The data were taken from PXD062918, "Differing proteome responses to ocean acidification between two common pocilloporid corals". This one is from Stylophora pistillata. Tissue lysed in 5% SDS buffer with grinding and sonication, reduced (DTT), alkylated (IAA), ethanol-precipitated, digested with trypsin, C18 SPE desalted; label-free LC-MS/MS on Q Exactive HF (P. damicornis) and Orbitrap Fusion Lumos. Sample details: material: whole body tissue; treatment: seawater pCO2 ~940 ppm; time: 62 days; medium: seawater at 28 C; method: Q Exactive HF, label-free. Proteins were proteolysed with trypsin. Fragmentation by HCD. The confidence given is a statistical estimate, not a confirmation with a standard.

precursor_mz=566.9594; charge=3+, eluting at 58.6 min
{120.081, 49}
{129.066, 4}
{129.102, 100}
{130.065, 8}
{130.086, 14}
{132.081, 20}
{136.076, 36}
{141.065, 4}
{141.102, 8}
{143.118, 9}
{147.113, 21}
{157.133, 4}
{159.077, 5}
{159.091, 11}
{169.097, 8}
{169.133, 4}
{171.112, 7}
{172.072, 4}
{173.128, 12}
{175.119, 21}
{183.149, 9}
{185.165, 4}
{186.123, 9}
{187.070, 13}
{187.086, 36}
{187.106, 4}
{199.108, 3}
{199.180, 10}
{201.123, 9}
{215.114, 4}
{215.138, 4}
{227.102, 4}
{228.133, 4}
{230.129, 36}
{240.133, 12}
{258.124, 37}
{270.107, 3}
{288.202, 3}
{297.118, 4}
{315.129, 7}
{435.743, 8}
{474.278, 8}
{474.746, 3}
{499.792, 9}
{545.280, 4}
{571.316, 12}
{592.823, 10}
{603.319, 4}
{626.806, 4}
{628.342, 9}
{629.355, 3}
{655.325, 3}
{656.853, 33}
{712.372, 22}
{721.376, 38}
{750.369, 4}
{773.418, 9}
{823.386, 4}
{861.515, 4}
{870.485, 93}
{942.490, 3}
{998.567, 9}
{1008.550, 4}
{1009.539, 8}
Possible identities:
1) AWEGAGEKPGLEIWR (0.99)
Calculated mass: 1697.8526 Da | Precursor mass error: +2.2 ppm | Explained intensity: 46% | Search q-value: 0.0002 | Source protein: Gelsolin-like protein 2 (gelsolin, A0A2B4SST8) | Protein positions: 38-52 | Species: Stylophora pistillata | Measured neutral mass: 1697.856 Da | Order not fixed by the main ion series: A1-W2, G6-E7, G10-L11, I13-W14
Marked peaks: 175.119 = y1, 474.278 = y3, 603.319 = y4, 773.418 = y6, 870.485 = y7, 435.743 = y7 2+, 998.567 = y8, 499.792 = y8 2+, 592.823 = y10 2+, 628.342 = y11 2+, 656.853 = y12 2+, 721.376 = y13 2+, 258.124 = b2, 712.372 = y13-H2O 2+, 230.129 = a2, 129.066 = GA internal, 143.118 = GL-CO internal, 159.077 = EG-CO internal, 171.112 = GL internal, 187.070 = EG internal, 315.129 = EGAG internal, 159.091 = W immonium